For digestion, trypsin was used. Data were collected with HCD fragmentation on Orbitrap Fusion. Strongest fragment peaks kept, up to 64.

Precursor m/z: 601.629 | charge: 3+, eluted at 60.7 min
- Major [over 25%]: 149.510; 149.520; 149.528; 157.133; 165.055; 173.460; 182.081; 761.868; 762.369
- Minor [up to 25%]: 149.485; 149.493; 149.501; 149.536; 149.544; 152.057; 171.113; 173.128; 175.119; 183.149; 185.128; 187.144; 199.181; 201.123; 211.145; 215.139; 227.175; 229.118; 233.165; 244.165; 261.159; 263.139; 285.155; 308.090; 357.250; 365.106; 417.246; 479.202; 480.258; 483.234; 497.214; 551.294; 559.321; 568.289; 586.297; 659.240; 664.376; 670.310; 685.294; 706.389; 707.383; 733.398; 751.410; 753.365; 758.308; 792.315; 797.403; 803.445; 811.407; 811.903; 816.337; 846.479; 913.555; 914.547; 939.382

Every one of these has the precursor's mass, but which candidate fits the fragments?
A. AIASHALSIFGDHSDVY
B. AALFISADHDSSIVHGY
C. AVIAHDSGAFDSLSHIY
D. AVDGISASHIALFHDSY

Answer: A
Matched b and y ions stand at 10 for A, 3 for B, 3 for C and 4 for D.

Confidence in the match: 99%
Fragment ions: 157.133 (a2), 182.081 (y1), 185.128 (b2), 263.139 (y2-H2O), 480.258 (b5), 551.294 (b6), 664.376 (b7), 733.398 (b8-H2O), 751.410 (b8), 761.868 (b15++), 762.369 (b15++ isotope), 792.315 (y7), 811.407 (b16++), 811.903 (b16++ isotope), 846.479 (b9-H2O), 939.382 (y8)